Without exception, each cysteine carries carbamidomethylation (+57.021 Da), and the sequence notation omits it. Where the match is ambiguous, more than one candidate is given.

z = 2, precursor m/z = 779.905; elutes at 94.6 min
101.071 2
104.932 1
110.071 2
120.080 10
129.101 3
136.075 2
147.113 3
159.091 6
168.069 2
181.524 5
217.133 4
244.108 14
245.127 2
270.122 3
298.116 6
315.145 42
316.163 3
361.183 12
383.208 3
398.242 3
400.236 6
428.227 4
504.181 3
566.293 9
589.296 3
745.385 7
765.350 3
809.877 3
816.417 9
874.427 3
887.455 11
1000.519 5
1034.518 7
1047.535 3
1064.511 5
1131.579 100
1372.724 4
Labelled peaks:
361.183  y3
589.296  y5
745.385  y7
816.417  y8
887.455  y9
1034.518  y10
1131.579  y11
566.293  y11^2+
1372.724  y14
244.108  b2
315.145  b3
428.227  b4
400.236  a4
217.133  int PF-CO
245.127  int PF
316.163  int PFA
120.080  imm F
159.091  imm W
Match: WGALPFAAGVIDGER 99%
Theoretical neutral mass: 1557.7940 Da; Intensity explained: 81%; Bonds covered: 10 of 14; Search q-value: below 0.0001; From protein: Transmembrane protein (TGME49_222300, S8GU09); Location: 722-736; Precursor neutral mass: 1557.795 Da; Residues the ladder does not order: G9-V10, I11-D12, G13-R15

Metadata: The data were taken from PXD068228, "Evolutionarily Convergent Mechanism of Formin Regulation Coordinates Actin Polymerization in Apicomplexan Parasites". The sample under study is from Toxoplasma gondii ME49. Sample details: strain: ME49; extract: in-gel tryptic digest. Protein digestion was performed with trypsin. Instrument | Orbitrap Eclipse.